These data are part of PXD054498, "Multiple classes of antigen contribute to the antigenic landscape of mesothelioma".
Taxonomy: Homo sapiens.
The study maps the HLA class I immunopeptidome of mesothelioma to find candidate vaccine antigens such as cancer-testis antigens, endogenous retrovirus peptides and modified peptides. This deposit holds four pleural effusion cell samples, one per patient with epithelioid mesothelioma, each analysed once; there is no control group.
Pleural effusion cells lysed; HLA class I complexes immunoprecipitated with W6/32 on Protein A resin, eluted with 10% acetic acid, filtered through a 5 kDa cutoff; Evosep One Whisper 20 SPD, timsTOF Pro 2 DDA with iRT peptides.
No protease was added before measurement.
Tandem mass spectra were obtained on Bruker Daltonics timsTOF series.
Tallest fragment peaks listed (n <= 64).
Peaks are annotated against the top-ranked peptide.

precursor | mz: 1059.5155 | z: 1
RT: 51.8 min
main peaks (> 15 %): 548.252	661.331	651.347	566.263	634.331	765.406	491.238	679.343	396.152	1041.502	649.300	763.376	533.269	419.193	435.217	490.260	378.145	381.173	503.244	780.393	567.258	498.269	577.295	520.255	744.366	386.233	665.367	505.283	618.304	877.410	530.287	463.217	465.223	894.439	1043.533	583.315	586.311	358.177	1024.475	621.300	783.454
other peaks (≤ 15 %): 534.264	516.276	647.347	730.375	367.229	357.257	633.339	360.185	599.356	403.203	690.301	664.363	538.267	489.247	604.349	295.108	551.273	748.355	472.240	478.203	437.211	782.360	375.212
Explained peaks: 295.11 (b2) | 381.17 (y3) | 396.15 (b3) | 435.22 (internal YTLG) | 491.24 (b4-18) | 533.27 (y5-18) | 534.26 (y5-17) | 538.27 (a5) | 548.25 (b5-18) | 551.27 (y5) | 566.26 (b5) | 567.26 (b5 13C) | 647.35 (y6-17) | 651.35 (a6) | 661.33 (b6-18) | 664.36 (y6) | 679.34 (b6) | 765.41 (y7) | 780.39 (b7) | 877.41 (b8-17) | 894.44 (b8) | 1041.50 (parent-18)
Interpretation: MYTLGITNF
Match probability: 99%
PTMs: none; Chemical formula: C49H74N10O14S; Calculated mass: 1058.5107 Da; Source protein: Actin-related protein 2/3 complex subunit 3 (ARPC3, O15145); Species: Homo sapiens